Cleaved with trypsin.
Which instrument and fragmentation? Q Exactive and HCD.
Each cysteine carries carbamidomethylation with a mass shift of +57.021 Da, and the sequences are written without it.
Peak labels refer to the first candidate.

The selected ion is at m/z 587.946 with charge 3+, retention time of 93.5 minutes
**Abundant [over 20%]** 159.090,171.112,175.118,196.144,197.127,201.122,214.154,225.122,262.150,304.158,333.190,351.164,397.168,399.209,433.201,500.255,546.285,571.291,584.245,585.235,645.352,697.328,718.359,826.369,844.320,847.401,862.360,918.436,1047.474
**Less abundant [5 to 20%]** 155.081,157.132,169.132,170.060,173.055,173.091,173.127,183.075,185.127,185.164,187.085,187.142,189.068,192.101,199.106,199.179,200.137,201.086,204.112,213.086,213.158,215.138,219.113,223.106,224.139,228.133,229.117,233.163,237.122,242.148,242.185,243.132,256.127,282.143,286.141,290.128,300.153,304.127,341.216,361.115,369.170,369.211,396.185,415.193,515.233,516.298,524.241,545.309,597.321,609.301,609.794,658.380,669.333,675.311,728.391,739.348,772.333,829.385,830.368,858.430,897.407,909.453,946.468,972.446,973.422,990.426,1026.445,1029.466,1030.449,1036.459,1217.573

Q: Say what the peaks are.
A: 175.118 (y1 +R), 262.150 (y2 +S), 399.209 (y3 +H), 500.255 (y4 +T), 571.291 (y5 +A), 718.359 (y6 +F), 847.401 (y7 +E), 918.436 (y8 +A), 1047.474 (y9 +E), 524.241 (y9^2+), 1217.573 (y11 +GL), 609.301 (y11^2+), 242.148 (b2 +QL), 351.164 (y6-17^2+), 829.385 (y7-18), 830.368 (y7-17), 415.193 (y7-18^2+), 1029.466 (y9-18), 1030.449 (y9-17), 515.233 (y9-18^2+), 224.139 (b2-18), 225.122 (b2-17), 282.143 (b3-17), 396.185 (b4-18), 397.168 (b4-17), 584.245 (b6-18), 585.235 (b6-17), 697.328 (b7-18), 826.369 (b8-18), 897.407 (b9-18), 1026.445 (b10-18), 214.154 (a2), 155.081 (AT-18 internal), 171.112 (LG internal), 173.055 (GD internal), 173.091 (AT internal), 183.075 (EA-18 internal), 189.068 (MG internal), 201.086 (EA internal), 215.138 (LE-28 internal), 219.113 (FA internal), 243.132 (LE internal), 300.153 (GLE internal), 361.115 (GDMG internal)

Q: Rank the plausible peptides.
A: QLGDMGLEAEFATHSR
Match confidence: secure

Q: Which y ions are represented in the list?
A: y1, y2, y3, y4, y5, y6, y7, y8, y9 and y11.

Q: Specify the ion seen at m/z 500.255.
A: At m/z 500.255: y4, corresponding to the last 4 residues (THSR), charge 1+.